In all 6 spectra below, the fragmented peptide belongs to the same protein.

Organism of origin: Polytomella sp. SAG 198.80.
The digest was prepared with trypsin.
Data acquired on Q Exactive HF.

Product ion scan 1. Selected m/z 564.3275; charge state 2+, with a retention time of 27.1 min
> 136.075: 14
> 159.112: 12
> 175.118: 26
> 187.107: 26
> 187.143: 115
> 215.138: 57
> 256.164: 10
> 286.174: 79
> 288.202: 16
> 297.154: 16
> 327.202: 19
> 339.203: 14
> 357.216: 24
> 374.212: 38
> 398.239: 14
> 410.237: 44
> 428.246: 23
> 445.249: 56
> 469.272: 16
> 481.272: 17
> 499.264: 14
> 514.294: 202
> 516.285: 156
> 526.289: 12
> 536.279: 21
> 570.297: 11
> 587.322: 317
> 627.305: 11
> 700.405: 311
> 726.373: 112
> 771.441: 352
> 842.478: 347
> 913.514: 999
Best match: TIAAALAAAGAAR
Match confidence: 0.99
Could also be: -
Identified fragments: 913.514 y11, 771.441 y9, 842.478 y10, 587.322 y7, 700.405 y8, 516.285 y6, 187.143 a2, 286.174 b3, 215.138 b2, 445.249 y5, 410.237 b5-H2O, 374.212 y4, 175.118 y1, 428.246 b5, 327.202 int IAAA, 339.203 b4-H2O, 499.264 y6-NH3, 570.297 y7-NH3, 256.164 int IAA

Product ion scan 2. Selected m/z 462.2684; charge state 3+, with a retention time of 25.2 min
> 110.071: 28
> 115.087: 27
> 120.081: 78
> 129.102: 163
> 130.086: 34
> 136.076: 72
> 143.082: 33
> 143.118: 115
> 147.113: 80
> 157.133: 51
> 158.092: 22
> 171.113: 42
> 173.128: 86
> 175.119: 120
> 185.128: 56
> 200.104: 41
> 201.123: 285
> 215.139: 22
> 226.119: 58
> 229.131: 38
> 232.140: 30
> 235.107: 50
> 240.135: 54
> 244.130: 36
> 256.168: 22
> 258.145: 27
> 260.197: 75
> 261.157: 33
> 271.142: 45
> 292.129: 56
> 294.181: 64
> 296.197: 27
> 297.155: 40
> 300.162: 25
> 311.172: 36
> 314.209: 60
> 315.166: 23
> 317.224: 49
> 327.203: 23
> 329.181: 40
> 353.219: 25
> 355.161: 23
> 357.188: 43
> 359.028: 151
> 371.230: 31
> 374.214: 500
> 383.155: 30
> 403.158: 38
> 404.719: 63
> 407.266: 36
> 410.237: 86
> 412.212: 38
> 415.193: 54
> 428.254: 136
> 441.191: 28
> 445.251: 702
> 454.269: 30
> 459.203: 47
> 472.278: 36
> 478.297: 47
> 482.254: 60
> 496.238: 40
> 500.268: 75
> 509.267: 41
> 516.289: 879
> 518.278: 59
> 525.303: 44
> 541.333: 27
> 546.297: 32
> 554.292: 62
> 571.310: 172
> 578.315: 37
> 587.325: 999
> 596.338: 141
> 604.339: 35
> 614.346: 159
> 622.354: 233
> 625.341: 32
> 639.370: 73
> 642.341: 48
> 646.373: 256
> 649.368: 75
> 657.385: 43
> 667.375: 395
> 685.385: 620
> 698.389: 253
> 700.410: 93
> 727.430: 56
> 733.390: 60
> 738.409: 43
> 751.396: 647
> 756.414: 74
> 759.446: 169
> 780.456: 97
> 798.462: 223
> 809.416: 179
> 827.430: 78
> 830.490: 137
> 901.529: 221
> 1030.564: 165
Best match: EKTIAAALAAAGAAR
Match confidence: 0.95
Could also be: -
Identified fragments: 587.325 y7, 516.289 y6, 445.251 y5, 685.385 b7, 374.214 y4, 667.375 b7-H2O, 798.462 b8, 614.346 b6, 596.338 b6-H2O, 175.119 y1, 780.456 b8-H2O, 700.410 y8, 185.128 int IA, 240.135 b2-H2O, 157.133 int IA-CO, 271.142 int AAAG, 525.303 b5-H2O, 357.188 y4-NH3, 200.104 int AAG, 229.131 y2-NH3, 472.278 b4, 143.082 int AA, 454.269 b4-H2O, 115.087 int AA-CO, 258.145 b2, 300.162 y3-NH3, 327.203 int IAAA, 215.139 int TI, 158.092 y1-NH3

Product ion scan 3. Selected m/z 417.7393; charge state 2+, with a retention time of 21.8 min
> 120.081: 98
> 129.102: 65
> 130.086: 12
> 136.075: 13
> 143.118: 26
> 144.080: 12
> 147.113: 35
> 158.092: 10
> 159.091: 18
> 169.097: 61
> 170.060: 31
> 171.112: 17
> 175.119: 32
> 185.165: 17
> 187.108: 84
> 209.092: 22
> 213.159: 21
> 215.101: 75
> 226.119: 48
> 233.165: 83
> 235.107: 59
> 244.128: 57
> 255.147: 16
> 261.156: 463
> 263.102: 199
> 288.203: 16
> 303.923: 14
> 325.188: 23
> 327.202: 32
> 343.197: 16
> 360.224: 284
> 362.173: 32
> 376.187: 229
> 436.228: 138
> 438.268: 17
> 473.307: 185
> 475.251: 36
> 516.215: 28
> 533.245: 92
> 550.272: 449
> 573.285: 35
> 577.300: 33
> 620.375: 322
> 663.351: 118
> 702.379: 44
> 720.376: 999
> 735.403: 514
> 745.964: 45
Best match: VDFLVNK
Match confidence: 0.99
Could also be: -
Identified fragments: 735.403 y6, 261.156 y2, 620.375 y5, 360.224 y3, 376.187 int DFL, 263.102 int DF, 473.307 y4, 120.081 imm(F), 187.108 a2, 215.101 b2, 129.102 y1-H2O, 235.107 int DF-CO, 244.128 y2-NH3, 475.251 b4, 147.113 y1, 362.173 b3, 327.202 int LVN, 213.159 int LV, 185.165 int LV-CO, 343.197 y3-NH3, 130.086 y1-NH3

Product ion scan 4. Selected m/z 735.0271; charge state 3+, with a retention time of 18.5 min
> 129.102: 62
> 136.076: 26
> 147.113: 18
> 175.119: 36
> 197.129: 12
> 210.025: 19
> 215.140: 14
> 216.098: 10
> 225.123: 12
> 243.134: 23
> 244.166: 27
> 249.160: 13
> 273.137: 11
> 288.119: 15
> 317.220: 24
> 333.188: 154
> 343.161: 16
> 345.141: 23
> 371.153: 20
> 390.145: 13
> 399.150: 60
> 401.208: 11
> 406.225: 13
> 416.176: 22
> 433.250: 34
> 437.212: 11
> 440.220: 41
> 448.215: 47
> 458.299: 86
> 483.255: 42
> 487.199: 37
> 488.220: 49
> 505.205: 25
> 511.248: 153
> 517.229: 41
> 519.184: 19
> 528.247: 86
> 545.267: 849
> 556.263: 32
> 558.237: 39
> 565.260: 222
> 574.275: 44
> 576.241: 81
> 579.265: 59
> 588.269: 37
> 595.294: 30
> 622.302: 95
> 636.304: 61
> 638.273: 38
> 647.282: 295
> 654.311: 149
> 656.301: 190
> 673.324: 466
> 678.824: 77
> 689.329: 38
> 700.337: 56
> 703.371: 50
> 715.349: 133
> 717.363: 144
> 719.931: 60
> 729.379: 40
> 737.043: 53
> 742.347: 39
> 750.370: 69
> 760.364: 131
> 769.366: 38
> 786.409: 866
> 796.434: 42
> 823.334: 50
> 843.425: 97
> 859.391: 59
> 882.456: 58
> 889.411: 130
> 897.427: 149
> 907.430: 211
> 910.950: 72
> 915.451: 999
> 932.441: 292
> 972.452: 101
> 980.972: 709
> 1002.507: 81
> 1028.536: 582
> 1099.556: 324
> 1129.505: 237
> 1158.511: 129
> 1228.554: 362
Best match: QSEAIKEC(+57.02)SAALEIQPDSAR
Match confidence: 0.99
Could also be: -
Identified fragments: 915.451 y8, 545.267 y5, 1028.536 y9, 673.324 y6, 656.301 y6-NH3, 333.188 y3, 511.248 b5-H2O, 1158.511 b11-NH3, 636.304 b12-NH3++, 399.150 b4-NH3, 579.265 b11-H2O++, 448.215 y4, 517.229 b9++, 769.366 b7-NH3, 588.269 b11++, 175.119 y1, 505.205 int KEC(+57.02)S, 243.134 int LE, 345.141 b3, 416.176 b4, 371.153 int PDSA, 288.119 int SEA, 215.140 int LE-CO, 390.145 int C(+57.02)SAA, 225.123 int LE-H2O, 273.137 y5++, 216.098 b2

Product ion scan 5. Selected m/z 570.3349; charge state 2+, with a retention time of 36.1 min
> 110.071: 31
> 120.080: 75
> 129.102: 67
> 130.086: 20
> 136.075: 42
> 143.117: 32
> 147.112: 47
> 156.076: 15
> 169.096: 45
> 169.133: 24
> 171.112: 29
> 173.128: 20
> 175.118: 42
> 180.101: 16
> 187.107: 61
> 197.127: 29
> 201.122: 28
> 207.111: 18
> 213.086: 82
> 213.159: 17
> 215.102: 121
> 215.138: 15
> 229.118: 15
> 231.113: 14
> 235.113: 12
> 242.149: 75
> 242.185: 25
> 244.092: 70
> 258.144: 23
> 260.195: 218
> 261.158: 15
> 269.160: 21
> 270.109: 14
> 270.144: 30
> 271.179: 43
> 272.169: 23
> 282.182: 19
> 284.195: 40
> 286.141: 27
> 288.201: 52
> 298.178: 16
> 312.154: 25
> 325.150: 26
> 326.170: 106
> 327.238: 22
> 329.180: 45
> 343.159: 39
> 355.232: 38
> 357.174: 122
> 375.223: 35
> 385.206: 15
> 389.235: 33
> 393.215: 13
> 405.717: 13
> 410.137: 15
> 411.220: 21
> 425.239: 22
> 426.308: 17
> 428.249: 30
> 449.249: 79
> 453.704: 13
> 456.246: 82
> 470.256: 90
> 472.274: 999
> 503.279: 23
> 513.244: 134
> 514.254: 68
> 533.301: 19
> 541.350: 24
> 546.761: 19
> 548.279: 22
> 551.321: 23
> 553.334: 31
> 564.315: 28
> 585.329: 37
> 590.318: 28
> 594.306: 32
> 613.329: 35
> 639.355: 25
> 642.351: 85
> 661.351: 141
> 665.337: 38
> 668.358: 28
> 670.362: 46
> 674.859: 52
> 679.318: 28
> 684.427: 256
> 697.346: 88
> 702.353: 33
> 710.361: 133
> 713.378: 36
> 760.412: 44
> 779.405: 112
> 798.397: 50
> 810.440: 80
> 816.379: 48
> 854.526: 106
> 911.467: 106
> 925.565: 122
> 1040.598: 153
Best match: VDAGLLVPDIK
Match confidence: 0.99
Could also be: -
Identified fragments: 472.274 y4, 684.427 y6, 260.195 y2, 1040.598 y10, 357.174 int DAGL, 925.565 y9, 215.102 b2, 854.526 y8, 326.170 int PDI, 213.086 int PD, 456.246 b5, 242.149 int AGL, 244.092 int DAG, 129.102 y1-H2O, 187.107 a2, 147.112 y1, 284.195 int GLL, 343.159 b4, 355.232 int AGLL, 375.223 y3, 143.117 int GL-CO, 553.334 y5-H2O, 428.249 a5, 197.127 int VP, 171.112 int GL, 201.122 int DI-CO, 286.141 b3, 325.150 b4-H2O, 242.185 y2-H2O, 312.154 int VPD, 169.133 int VP-CO, 258.144 a3, 551.321 b6-H2O, 425.239 int LVPD, 130.086 y1-NH3, 213.159 int LV, 229.118 int DI

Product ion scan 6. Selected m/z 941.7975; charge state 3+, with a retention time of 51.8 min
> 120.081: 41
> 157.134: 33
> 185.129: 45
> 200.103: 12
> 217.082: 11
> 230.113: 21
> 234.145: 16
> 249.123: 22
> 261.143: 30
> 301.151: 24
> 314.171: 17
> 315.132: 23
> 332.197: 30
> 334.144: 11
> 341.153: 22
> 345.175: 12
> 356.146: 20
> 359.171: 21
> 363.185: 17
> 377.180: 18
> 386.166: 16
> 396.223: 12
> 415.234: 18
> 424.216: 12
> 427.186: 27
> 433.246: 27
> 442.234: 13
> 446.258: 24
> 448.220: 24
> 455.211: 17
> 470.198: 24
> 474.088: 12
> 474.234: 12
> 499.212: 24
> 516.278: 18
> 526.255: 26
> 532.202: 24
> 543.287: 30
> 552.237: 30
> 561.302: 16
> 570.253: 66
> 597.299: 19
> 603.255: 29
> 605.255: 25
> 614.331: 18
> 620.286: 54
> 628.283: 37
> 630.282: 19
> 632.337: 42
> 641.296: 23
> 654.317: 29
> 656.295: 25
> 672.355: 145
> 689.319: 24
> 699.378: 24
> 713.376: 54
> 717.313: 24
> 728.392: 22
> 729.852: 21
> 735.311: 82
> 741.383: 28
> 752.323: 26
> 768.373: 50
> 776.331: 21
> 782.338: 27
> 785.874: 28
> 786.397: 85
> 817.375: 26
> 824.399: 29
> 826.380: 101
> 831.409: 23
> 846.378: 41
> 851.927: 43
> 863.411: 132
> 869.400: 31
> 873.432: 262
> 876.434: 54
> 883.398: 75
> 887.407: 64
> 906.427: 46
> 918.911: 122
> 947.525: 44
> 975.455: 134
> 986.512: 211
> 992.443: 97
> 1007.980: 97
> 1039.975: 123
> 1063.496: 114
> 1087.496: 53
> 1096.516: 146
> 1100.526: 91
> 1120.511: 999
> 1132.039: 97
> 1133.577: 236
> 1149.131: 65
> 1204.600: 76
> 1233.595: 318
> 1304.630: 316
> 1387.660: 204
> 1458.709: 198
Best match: ALFTQALELADQAM(+15.99)AIGAEKDQEESK
Match confidence: 0.99
Could also be: -
Identified fragments: 1120.511 y10, 1233.595 y11, 1304.630 y12, 1387.660 y13-CH4SO, 1458.709 y14-CH4SO, 1096.516 y20++, 975.455 y18++, 863.411 y7, 1039.975 y19++, 918.911 y17++, 1063.496 y9, 1007.980 y19-CH4SO++, 1132.039 y21++, 992.443 y8, 735.311 y6, 883.398 y16++, 620.286 y5, 1087.496 y20-H2O++, 185.129 b2, 632.337 b6, 120.081 imm(F), 846.378 y7-NH3, 157.134 a2, 543.287 b5-H2O, 332.197 b3, 552.237 y10-NH3++, 603.255 y5-NH3, 433.246 b4, 817.375 y15-NH3++, 448.220 int FTQA, 717.313 y6-H2O, 301.151 int TQA, 315.132 int ADQ, 728.392 b7-NH3, 249.123 int FT, 230.113 int TQ, 359.171 int FTQ-H2O, 415.234 b4-H2O, 377.180 int FTQ, 614.331 b6-H2O, 314.171 int ALE, 363.185 y3, 234.145 y2, 386.166 int ADQA, 561.302 b5, 345.175 y3-H2O, 200.103 int QA, 217.082 int ES

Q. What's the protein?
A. PB1 domain-containing protein (PPAR00522_LOCUS13407, A0A7S0V5M7, Polytomella parva).

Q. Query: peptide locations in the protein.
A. VDFLVNK (68-74), QSEAIKECSAALEIQPDSAR (84-103), EKTIAAALAAAGAAR (147-161), TIAAALAAAGAAR (149-161), VDAGLLVPDIK (449-459), ALFTQALELADQAMAIGAEKDQEESK (509-534).

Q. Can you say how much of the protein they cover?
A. That is 79 of 686 residues, so 12%.